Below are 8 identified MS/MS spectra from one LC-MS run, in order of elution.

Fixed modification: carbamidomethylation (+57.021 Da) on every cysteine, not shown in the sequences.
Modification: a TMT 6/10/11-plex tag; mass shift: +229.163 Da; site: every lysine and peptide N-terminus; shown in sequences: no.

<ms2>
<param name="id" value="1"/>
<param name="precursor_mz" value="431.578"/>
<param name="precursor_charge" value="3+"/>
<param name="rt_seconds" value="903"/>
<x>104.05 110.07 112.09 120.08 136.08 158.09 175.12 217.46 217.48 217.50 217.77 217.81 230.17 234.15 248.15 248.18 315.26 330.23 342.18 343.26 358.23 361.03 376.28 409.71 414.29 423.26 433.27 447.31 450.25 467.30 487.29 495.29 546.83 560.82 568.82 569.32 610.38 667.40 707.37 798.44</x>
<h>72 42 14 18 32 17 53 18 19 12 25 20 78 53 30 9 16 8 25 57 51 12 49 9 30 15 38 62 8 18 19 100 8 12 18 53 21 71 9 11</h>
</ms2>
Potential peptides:
* QHMGYAK [confident]
Annotation: immonium M at 104.05, immonium H at 110.07, immonium Y at 136.08, intact tag at 230.17, b2^2+ at 248.15, a1 at 330.23, b4^2+ at 342.18, b1 at 358.23, y1 at 376.28, y2 at 447.31, a2 at 467.30, b2 at 495.29, y3 at 610.38, y4 at 667.40, y5 at 798.44

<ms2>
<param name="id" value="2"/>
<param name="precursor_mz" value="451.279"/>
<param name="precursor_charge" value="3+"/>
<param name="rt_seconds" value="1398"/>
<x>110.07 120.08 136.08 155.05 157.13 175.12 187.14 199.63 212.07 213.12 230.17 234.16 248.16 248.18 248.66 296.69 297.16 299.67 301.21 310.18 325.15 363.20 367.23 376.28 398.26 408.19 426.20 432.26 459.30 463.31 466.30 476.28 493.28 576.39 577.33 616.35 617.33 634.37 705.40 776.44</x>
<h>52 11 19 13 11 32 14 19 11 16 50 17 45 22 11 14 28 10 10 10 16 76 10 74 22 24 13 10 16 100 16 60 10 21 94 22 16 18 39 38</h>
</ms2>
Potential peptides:
* TTTTAAISK [confident]
Annotation: intact tag at 230.17, y1 at 376.28, y2 at 463.31, y3 at 576.39, b4-H2O at 616.35, b4 at 634.37, b5 at 705.40, b6 at 776.44

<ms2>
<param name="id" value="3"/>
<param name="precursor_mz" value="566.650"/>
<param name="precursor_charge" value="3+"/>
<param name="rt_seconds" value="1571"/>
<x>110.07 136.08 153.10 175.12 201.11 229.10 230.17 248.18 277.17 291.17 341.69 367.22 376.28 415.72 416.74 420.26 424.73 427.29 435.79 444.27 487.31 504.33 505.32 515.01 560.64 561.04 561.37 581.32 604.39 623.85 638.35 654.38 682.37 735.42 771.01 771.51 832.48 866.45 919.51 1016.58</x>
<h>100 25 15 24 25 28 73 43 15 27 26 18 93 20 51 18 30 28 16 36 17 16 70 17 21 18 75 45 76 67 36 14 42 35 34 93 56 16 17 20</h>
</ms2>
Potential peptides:
* VDHTPSPMVEK [confident]
Annotation: immonium H at 110.07, int. PM-CO at 201.11, int. PM at 229.10, intact tag at 230.17, b3^2+ at 291.17, b4^2+ at 341.69, y1 at 376.28, y5^2+ at 416.74, b6-H2O^2+ at 424.73, b2 at 444.27, y2-H2O at 487.31, y2 at 505.32, precursor-H2O^3+ at 560.64, b3 at 581.32, y3 at 604.39, a4 at 654.38, b4 at 682.37, y4 at 735.42, y5 at 832.48, b6 at 866.45, y6 at 919.51

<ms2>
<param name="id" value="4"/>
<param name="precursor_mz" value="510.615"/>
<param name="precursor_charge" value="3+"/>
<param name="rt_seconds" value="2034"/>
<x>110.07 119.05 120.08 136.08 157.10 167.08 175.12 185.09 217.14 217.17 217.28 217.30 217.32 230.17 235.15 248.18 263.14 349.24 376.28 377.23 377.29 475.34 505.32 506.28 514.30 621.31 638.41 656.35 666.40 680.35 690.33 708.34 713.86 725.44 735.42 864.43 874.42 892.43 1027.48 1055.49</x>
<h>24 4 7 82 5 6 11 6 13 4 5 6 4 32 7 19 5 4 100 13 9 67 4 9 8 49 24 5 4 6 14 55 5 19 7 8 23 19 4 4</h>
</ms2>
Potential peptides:
* FEDSPSYVK [confident]
Annotation: immonium F at 120.08, immonium Y at 136.08, int. SP-CO at 157.10, int. SP-H2O at 167.08, int. SP at 185.09, intact tag at 230.17, int. YV-CO at 235.15, int. YV at 263.14, a1 at 349.24, y1 at 376.28, y2 at 475.34, b2 at 506.28, b3 at 621.31, y3 at 638.41, a4 at 680.35, b4-H2O at 690.33, b4 at 708.34, y4 at 725.44, a6 at 864.43, b6-H2O at 874.42, b6 at 892.43, b7 at 1055.49

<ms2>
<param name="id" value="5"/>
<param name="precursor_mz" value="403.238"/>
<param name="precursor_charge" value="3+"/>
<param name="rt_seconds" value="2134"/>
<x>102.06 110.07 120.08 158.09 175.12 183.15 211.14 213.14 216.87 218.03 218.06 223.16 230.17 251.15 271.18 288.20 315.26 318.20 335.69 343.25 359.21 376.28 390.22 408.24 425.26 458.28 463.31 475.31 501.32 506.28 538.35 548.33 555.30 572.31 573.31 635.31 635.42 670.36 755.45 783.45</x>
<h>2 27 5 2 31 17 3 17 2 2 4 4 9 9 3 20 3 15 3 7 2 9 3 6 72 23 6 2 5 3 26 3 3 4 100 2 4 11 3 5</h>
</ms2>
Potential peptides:
* LDDPLHLR [confident]
Annotation: immonium H at 110.07, y1-NH3 at 158.09, y1 at 175.12, int. PL-CO at 183.15, int. PL at 211.14, y3^2+ at 213.14, int. LH-CO at 223.16, intact tag at 230.17, int. LH at 251.15, y2-NH3 at 271.18, y2 at 288.20, a1 at 315.26, y5^2+ at 318.20, b1 at 343.25, y3-NH3 at 408.24, y3 at 425.26, b2 at 458.28, y4 at 538.35, b3-H2O at 555.30, b3 at 573.31, b4 at 670.36, a5 at 755.45, b5 at 783.45

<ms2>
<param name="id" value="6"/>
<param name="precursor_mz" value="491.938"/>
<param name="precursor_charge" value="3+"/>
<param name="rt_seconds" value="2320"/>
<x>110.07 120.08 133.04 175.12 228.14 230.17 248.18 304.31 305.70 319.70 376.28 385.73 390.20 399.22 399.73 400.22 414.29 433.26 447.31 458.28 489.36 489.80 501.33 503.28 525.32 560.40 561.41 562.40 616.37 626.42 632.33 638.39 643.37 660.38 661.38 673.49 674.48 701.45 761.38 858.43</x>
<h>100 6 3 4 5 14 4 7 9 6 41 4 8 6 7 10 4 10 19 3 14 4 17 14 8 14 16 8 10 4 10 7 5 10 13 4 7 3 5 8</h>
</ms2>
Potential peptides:
* CLLPEGASELR [probable]
Annotation: immonium C(cam) at 133.04, y1 at 175.12, intact tag at 230.17, b1 at 390.20, y3-NH3 at 400.22, b2 at 503.28, b3 at 616.37, y6 at 632.33, y7 at 761.38, y8 at 858.43

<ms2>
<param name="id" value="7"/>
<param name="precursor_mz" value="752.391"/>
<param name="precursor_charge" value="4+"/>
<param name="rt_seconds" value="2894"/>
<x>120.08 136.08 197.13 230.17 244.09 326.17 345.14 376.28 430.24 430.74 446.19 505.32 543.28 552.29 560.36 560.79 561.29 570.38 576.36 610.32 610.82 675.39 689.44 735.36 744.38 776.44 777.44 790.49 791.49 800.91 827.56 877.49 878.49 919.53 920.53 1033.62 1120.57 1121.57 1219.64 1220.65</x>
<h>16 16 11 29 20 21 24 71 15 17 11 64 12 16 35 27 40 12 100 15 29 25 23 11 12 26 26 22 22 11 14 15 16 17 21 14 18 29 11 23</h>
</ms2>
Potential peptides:
* HREDIEDYISLFPVEDMQPSK [probable]
Annotation: immonium F at 120.08, immonium Y at 136.08, intact tag at 230.17, int. PVE at 326.17, y1 at 376.28, b2-H2O at 505.32, y3 at 560.36, b10-H2O^2+ at 735.36, b10^2+ at 744.38, b11^2+ at 800.91, y17^2+ at 1120.57
Likely co-fragmented peptide: VSSTATTQDVIETLAEK [z=3] - y3 at 576.36, b5 at 675.39, y4 at 689.44, b6 at 776.44, y5 at 790.49, b7 at 877.49, y6 at 919.53, b10 at 1219.64

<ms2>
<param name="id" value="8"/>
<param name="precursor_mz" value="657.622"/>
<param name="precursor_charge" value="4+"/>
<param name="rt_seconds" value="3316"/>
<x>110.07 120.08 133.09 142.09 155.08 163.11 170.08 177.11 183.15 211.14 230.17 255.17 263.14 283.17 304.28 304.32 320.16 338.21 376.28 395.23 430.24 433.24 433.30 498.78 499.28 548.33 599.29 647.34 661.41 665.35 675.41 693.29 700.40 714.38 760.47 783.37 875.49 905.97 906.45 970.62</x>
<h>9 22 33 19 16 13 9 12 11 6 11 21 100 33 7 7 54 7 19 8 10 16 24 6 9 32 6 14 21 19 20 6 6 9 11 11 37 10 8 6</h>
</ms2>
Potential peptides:
* NFSSPLPSPAGMLEPLVLDGK [probable]
Annotation: immonium F at 120.08, intact tag at 230.17, y1 at 376.28, int. SPLP at 395.23, y2 at 433.30, y3 at 548.33, int. PAGMLE at 599.29, b4-H2O at 647.34, y4 at 661.41, b4 at 665.35, y5 at 760.47, b6 at 875.49, y7 at 970.62

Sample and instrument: The sample comes from Rattus norvegicus. Experimental condition: material: adenohypophysis; multiplexed conditions: negative control and GnRH (gonadorelin) treated. For digestion, trypsin was used. Which instrument and fragmentation? Q Exactive HF and HCD.